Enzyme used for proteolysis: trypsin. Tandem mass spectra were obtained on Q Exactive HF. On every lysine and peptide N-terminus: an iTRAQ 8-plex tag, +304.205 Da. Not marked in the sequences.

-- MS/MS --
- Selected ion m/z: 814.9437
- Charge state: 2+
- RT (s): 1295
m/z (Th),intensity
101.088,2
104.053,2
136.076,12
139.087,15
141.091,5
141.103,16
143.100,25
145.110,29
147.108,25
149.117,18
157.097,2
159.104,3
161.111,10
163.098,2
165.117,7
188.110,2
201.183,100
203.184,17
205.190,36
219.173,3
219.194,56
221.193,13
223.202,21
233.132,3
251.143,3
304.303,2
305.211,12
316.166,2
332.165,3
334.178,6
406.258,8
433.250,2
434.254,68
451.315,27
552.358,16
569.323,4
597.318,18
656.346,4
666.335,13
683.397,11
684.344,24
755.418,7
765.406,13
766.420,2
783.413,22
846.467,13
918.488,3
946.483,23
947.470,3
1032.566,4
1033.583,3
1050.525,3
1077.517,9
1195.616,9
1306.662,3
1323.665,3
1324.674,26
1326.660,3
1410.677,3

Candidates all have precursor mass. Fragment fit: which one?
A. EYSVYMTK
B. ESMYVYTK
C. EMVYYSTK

A = EYSVYMTK. b and y ions matched: 12 for A, 5 for B and 5 for C.

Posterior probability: 99%
Fragment assignments:
mz,ion
434.25,b1
451.32,y1
684.34,b3
946.48,b5
783.41,b4
597.32,b2
552.36,y2
666.34,b3-H2O
846.47,y4
765.41,b4-H2O
305.21,tag ion
136.08,immonium Y
683.40,y3
1195.62,y7
1077.52,b6
406.26,a1
755.42,a4
1032.57,y6
569.32,a2
656.35,a3
918.49,a5
104.05,immonium M